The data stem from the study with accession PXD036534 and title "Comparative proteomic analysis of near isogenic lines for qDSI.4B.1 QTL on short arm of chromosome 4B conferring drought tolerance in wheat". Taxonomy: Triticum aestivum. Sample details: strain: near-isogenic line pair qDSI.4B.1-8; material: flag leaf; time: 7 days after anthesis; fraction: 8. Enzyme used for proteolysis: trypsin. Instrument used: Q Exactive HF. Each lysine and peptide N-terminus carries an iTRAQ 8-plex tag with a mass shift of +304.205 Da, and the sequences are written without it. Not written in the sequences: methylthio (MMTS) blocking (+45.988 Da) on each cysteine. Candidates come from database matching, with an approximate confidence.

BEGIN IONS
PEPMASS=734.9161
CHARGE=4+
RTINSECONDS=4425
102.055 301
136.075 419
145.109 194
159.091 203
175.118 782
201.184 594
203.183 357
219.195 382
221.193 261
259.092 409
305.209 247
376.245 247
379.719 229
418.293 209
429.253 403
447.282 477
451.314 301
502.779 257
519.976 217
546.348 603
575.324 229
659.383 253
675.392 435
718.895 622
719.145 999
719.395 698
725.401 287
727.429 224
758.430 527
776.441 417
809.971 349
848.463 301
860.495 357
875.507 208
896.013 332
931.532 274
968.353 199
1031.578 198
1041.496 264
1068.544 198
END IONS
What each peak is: y1 = 175.118 | y6 = 659.383 | y12^2 = 809.971 | y13^2 = 860.495 | y14^2 = 896.013 | y15^2 = 931.532 | y17^2 = 1031.578 | b1 = 376.245 | b2 = 447.282 | b3 = 546.348 | b4 = 675.392 | b5 = 776.441 | b6 = 875.507 | b5-H2O = 758.430 | immonium E = 102.055 | intact tag = 305.209
Peptide candidates:
1. AAVETVEAAATGELLDKSVNAIR (confidence 0.99)
Modifications: only the fixed ones; Chemical formula: C113[13C]14H218N34[15N]2O42; Intensity explained: 42%; Cleavages seen: 12 of 22; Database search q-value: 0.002; Protein match: transketolase (LOC123165497, A0A3B6TID0); Order not shown by the fragments: E7-A8, G12-K17, S18-I22